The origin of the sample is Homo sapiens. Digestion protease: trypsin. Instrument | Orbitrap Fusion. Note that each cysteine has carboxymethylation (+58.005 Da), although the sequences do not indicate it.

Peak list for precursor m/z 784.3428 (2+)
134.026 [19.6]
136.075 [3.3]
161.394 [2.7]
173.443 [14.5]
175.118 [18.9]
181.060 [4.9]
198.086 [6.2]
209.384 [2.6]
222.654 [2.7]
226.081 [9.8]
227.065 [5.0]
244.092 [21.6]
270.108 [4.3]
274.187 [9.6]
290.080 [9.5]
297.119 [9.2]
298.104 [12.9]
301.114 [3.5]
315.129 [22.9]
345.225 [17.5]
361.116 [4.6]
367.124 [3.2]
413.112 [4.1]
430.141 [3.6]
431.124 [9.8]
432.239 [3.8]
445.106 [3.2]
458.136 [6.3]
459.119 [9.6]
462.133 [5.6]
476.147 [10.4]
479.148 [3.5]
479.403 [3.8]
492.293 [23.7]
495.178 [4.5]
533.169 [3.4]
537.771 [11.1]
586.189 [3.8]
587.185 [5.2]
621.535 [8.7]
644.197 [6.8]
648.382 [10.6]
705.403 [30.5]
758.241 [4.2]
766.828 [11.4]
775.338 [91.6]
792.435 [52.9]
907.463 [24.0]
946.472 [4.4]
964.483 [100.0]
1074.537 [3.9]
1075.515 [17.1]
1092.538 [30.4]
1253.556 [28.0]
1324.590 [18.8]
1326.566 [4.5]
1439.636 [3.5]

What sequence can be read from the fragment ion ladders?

For precursor m/z 784.3428 and charge 2+: neutral mass 1566.671 Da.

The y ladder begins at 19.018 (water plus a proton) and is read from the C-terminus:
y1 175.118: +156.100 = R
y2 274.187: +99.069 = V
y3 345.225: +71.038 = A
y4 492.293: +147.068 = F
y? 648.382: +156.089 = a mass that would fit R, or G + V
y? 705.403: +57.021 = G
y? 792.435: +87.032 = S
y? 907.463: +115.028 = D
y? 964.483: +57.020 = G
y? 1092.538: +128.055 = Q
y? 1253.556: +161.018 = C(+58.01)
y? 1324.590: +71.034 = A
y? 1439.636: +115.046 = D
Step from the final y ion to the whole peptide (MH+): 128.04 = Q

b ions in order from the N-terminus, measured from a proton (1.007):
b2 244.092: +243.085 = a mass that would fit D + Q, or E + N, or G + W
b3 315.129: +71.037 = A
b4 476.147: +161.018 = C(+58.01)

The steps fix QDACQGDSG<gap 156.089>FAVR, where a mass stands for residues that they leave open.

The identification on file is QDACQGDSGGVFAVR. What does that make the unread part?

The gap of 156.089 is GV, calculated 156.090.
The peptide's calculated mass is 1566.673 Da.

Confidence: 99%
Peaks accounted for: [(175.118, "y1"), (226.081, "b2-H2O"), (227.065, "b2-NH3"), (244.092, "b2"), (274.187, "y2"), (290.080, "int. CQ"), (297.119, "b3-H2O"), (298.104, "b3-NH3"), (301.114, "int. QGD"), (315.129, "b3"), (345.225, "y3"), (361.116, "int. ACQ"), (458.136, "b4-H2O"), (459.119, "b4-NH3"), (476.147, "b4"), (492.293, "y4"), (537.771, "y11-H2O^2"), (586.189, "b5-H2O"), (644.197, "b6-NH3"), (648.382, "y6"), (705.403, "y7"), (758.241, "b7-H2O"), (775.338, "p-H2O^2"), (792.435, "y8"), (907.463, "y9"), (946.472, "y10-H2O"), (964.483, "y10"), (1074.537, "y11-H2O"), (1075.515, "y11-NH3"), (1092.538, "y11"), (1253.556, "y12"), (1324.590, "y13"), (1439.636, "y14")]